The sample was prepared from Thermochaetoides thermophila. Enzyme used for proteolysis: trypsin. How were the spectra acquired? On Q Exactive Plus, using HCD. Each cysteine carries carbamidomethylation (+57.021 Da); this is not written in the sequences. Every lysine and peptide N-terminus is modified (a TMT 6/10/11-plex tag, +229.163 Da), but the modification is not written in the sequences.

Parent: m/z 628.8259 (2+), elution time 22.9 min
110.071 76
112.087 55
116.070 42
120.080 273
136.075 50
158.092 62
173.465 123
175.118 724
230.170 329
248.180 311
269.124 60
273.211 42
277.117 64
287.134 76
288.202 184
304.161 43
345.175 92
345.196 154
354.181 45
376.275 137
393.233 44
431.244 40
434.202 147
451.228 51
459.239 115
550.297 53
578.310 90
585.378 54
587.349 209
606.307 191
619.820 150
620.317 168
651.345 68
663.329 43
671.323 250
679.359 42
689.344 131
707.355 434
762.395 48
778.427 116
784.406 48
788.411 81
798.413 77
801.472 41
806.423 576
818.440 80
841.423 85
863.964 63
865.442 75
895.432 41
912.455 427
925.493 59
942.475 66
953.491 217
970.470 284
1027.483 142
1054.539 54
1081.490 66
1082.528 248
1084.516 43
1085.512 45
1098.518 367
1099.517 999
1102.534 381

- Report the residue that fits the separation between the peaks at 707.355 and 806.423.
  It works out to 99.068, which fits valine (V) (residue mass 99.068).

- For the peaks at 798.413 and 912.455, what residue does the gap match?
  Measured gap 114.042 versus residue mass 114.043: a match to asparagine (N).

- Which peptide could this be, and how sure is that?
  DNFTVFER
Certainty: 99%

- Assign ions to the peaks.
  y_1 at 175.118, y_2 at 304.161, y_3 at 451.228, y_4 at 550.297, y_5 at 651.345, y_6 at 798.413, y_7 at 912.455, b_1 at 345.196, b_2 at 459.239, b_3 at 606.307, b_4 at 707.355, b_5 at 806.423, b_6 at 953.491, b_7 at 1082.528, y_1-17 at 158.092, y_2-17 at 287.134, y_3-17 at 434.202, y_7-17 at 895.432, b_4-18 at 689.344, b_5-18 at 788.411, a_2 at 431.244, a_3 at 578.310, a_4 at 679.359, a_5 at 778.427, a_6 at 925.493, a_7 at 1054.539, p-18^2 at 619.820, p-17^2 at 620.317, int. FE at 277.117, Imm-R-17 at 112.087, Imm-F at 120.080, whole tag at 230.170
Probably co-isolated: YYDLGEIR (2+), giving y_2 at 288.202, y_5 at 587.349, b_3 at 671.323, b_4 at 784.406, b_5 at 841.423, y_7 at 865.442, b_6 at 970.470